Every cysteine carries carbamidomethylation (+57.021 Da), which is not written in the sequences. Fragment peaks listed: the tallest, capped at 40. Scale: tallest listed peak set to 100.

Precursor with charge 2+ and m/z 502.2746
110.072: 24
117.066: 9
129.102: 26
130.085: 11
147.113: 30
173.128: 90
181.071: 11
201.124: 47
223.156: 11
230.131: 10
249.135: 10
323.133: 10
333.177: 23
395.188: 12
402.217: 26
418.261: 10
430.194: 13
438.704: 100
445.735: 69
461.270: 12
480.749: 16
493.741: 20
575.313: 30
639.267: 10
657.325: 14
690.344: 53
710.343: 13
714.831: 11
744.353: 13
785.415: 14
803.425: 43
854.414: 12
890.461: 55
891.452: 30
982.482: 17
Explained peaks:
147.11: y1+
333.18: y3+
461.27: y4+
575.31: y5+
690.34: y6+
803.43: y7+
402.22: y7++
890.46: y8+
445.74: y8++
201.12: b2+
129.10: y1-H2O+
130.09: y1-NH3+
785.42: y7-H2O+
173.13: a2+
430.19: internal-SLDN
Best candidate: LSLDNKGEK
Match probability: 99%
Elemental formula: C42H74N12O16
Calculated mass: 1002.5346 Da
Cleavages seen: 7 of 8
Source protein: Complement C4 (LOC106573398, A0ABM3EVL7)
Precursor neutral mass: 1002.535 Da
Order not shown by the fragments: G7-E8

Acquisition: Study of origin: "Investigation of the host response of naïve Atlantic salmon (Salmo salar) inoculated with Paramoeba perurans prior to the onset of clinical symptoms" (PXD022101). Organism: Salmo salar. Serum diluted in Tris/SDS buffer, reduced with DTT, FASP clean-up, iodoacetamide alkylation, trypsin digestion, C18 StageTip desalting; 60 min C18 nanoLC gradient, Q Exactive data-dependent top-12 HCD, label-free. Sample details: material: blood serum. The peptides result from digestion with trypsin. Fragmentation: HCD; instrument: Q Exactive.